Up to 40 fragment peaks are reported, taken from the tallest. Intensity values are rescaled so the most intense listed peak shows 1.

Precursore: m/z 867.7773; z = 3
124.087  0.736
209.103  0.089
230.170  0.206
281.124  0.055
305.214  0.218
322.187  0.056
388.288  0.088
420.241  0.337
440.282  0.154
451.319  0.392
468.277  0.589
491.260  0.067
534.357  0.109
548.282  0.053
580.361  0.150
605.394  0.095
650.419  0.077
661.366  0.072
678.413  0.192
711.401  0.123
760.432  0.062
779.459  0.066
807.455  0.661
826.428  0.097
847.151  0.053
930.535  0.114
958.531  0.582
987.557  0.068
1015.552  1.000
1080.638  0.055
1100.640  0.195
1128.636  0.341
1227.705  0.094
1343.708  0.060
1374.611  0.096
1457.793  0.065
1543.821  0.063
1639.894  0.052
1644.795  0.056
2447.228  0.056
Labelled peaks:
451.32: y1 +K(+304.21)
580.36: y2 +E
711.40: y3 +M
826.43: y4 +D
1374.61: y8
468.28: b1 +(+304.21)-Y
678.41: b3 +PI
807.46: b4 +E
1227.71: b8
440.28: a1
650.42: a3
779.46: a4
305.21: cleaved tag
Best candidate: (+304.21)-YPIEHGIITNW(+31.99)DDMEK(+304.21) (0.85)
Mods: a TMTpro tag on the N-terminus, dioxidation on W11 and a TMTpro tag on K16; Calculated monoisotopic mass: 2600.3078 Da; Intensity explained: 38%; Backbone bonds with an ion: 8 of 15; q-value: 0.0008; Observed mass: 2600.310 Da

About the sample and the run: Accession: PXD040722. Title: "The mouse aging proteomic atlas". This sample is of Mus musculus origin. Conditions of this sample: strain: C57BL/6J; genotype: wild type; mixed in run: ages 6, 15, 24 and 30 months. The proteins underwent trypsin digestion. What were the spectra measured on? Orbitrap Fusion Lumos.